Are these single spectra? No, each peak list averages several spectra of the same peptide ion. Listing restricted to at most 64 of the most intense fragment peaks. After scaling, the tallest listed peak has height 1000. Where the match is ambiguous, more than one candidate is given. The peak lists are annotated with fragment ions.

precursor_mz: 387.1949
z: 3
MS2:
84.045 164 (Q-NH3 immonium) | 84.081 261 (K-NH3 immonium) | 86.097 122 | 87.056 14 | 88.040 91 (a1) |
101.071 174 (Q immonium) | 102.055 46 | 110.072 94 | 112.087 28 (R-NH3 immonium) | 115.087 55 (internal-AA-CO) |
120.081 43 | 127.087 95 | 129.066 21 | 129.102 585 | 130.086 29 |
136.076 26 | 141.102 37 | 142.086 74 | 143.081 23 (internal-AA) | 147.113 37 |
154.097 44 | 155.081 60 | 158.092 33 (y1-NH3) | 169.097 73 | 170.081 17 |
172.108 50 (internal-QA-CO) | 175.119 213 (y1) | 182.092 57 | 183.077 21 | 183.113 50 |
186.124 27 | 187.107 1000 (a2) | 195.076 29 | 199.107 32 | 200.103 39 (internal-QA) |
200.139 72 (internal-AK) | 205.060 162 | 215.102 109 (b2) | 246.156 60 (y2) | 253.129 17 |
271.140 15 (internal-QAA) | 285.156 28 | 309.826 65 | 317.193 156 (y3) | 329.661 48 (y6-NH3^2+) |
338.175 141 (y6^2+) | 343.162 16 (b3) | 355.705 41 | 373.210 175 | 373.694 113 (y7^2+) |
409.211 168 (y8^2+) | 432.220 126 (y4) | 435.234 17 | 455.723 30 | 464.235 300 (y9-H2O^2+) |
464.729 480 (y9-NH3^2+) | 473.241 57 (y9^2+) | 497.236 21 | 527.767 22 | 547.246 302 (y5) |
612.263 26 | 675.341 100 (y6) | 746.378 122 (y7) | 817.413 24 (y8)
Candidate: DVQAAKDDAAR
Confidence in the match: confident
Modifications: none
Monoisotopic mass: 1158.5629 Da
Residues whose order the peaks leave open: D1-V2

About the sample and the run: Origin (species): Escherichia coli. Precursor fragmentation: HCD.